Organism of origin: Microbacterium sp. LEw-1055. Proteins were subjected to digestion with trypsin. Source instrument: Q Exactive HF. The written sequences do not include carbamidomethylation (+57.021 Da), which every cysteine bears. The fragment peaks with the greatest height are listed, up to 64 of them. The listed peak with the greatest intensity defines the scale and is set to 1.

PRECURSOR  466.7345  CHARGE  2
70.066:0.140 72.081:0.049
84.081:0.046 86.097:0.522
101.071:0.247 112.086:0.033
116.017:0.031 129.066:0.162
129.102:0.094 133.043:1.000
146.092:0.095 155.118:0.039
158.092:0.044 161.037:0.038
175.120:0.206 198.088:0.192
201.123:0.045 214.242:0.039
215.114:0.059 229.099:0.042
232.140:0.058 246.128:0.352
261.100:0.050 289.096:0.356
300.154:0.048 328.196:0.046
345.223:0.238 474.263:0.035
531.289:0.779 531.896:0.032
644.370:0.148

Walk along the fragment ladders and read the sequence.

The precursor, m/z 466.7345 with charge state 2+, has neutral mass 931.454 Da.

y series, read from the C-terminus, starting from water plus a proton (19.018):
y1 175.120: +156.102 = R
y2 232.140: +57.020 = G
y3 345.223: +113.083 = L/I
y4 474.263: +129.040 = E
y5 531.289: +57.026 = G
y6 644.370: +113.081 = L/I
Final y -> MH+: 288.09 = a gap that could be C(+57.02) + Q

b series (read from the N-terminus; start 1.007, a proton):
b? 129.066: +128.059 = a gap that could be Q, or A + G
b? 289.096: +160.030 = C(+57.02)

Reading, N- to C-terminus: [128.059]CLGELGR (unresolved stretches are given as masses). Mass does not tell L from I, so L stands for either.

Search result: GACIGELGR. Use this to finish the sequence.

GA weighs 128.059, for the gap of 128.059.
Its calculated mass is 931.455 Da, and the precursor gives 931.454.

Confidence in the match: 99%
Assignments: y1 = 175.120 | y2 = 232.140 | y3 = 345.223 | y4 = 474.263 | y5 = 531.289 | y6 = 644.370 | b2 = 129.066 | b3 = 289.096 | y1-NH3 = 158.092 | y2-NH3 = 215.114 | y3-NH3 = 328.196 | a2 = 101.071 | a3 = 261.100 | int IGE = 300.154 | imm(L/I) = 86.097 | imm(R-NH3) = 112.086 | imm(C(cam)) = 133.043